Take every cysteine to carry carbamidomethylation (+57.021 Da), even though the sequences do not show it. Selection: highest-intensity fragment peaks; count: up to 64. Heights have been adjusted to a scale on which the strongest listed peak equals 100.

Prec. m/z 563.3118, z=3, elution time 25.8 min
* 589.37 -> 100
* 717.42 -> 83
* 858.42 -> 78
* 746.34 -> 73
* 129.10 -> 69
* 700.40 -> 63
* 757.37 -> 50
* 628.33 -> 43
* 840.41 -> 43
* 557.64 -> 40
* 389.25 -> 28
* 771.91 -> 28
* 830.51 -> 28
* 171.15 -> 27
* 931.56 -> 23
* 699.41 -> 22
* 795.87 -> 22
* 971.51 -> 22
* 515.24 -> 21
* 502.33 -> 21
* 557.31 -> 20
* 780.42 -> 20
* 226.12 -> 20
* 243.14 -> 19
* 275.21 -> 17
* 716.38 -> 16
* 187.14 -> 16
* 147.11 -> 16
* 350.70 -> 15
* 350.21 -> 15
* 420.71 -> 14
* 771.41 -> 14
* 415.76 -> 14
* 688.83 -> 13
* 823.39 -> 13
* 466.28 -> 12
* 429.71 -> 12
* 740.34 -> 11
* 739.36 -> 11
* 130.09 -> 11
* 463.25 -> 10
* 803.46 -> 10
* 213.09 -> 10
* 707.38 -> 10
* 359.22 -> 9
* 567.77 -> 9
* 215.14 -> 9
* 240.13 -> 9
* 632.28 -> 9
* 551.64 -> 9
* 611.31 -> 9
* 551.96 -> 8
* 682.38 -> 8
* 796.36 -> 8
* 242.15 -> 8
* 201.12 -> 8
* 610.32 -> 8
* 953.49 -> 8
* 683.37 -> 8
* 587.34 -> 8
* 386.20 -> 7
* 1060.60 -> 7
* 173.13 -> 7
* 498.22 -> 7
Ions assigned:
- y1-H2O, 129.10
- y1-NH3, 130.09
- y1, 147.11
- SI-CO internal, 173.13
- TL-CO internal, 187.14
- SI internal, 201.12
- TL internal, 215.14
- b2-NH3, 240.13
- LQ internal, 242.15
- NK internal, 243.14
- y2, 275.21
- y6-H2O(2+), 350.21
- y6-NH3(2+), 350.70
- y6(2+), 359.22
- b3, 386.20
- y3, 389.25
- y7(2+), 415.76
- b7-H2O(2+), 420.71
- b7(2+), 429.71
- y8(2+), 466.28
- b4-NH3, 498.22
- y4, 502.33
- b4, 515.24
- precursor-H2O(3+), 557.31
- precursor-NH3(3+), 557.64
- y10(2+), 587.34
- y5, 589.37
- b5-H2O, 610.32
- b5-NH3, 611.31
- b5, 628.33
- y6-H2O, 699.41
- y6-NH3, 700.40
- y12(2+), 716.38
- y6, 717.42
- b6-H2O, 739.36
- b6-NH3, 740.34
- b6, 757.37
- b13(2+), 771.41
- y13-NH3(2+), 771.91
- y13(2+), 780.42
- y7, 830.51
- b7-H2O, 840.41
- b7, 858.42
- y8, 931.56
- b8-H2O, 953.49
- b8, 971.51
- y9, 1060.60
Top hit: KQEELETLQSINKK - 99%
Modified residues: none | Formula: C72H126N20O26 | Matched intensity: 81% | Protein match: Calcium-binding and coiled-coil domain-containing protein 2 (CALCOCO2, Q13137) | Protein positions: 180-193 | Stretches of unproven order: none

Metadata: Species sampled: Homo sapiens. Cleaved with trypsin. The experiment used HCD for fragmentation.